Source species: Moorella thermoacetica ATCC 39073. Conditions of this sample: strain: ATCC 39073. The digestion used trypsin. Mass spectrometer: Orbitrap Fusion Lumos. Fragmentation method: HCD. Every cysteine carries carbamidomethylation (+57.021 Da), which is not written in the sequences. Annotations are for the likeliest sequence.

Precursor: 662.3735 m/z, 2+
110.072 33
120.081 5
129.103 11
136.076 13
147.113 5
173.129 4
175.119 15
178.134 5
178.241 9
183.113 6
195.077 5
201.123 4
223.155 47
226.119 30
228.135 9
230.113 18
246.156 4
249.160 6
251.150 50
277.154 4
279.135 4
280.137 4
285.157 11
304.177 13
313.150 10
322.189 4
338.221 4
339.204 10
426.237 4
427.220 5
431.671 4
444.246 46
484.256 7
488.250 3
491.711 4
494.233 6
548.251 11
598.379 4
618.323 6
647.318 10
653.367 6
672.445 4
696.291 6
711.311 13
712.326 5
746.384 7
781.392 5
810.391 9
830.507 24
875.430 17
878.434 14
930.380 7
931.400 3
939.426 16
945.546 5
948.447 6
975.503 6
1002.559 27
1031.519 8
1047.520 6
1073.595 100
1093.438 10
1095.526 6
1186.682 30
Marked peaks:
- 175.119: y1 +R
- 672.445: y6
- 830.507: y8 +GT
- 945.546: y9 +D
- 1002.559: y10 +G
- 1073.595: y11 +A
- 1186.682: y12 +L
- 251.150: b2 +HL
- 322.189: b3 +A
- 494.233: b5 +GD
- 304.177: b3-H2O
- 223.155: a2
- 653.367: parent-H2O^2+
- 173.129: internal TV-CO
- 183.113: internal TV-H2O
- 201.123: internal TV
- 230.113: internal GTA
- 110.072: imm(H)
Candidates:
- HLAGDGTAILTVR [99%]
Modifications: none | Error: +1.4 ppm | Share of listed intensity explained: 50% | Order not fixed by the main ion series: G6-T7, A8-V12
Probably mixed in: LNGVEVYPM(+15.99)ER (2+), giving b2 228.135, b3 285.157, y4 548.251, y5 711.311, y7 939.426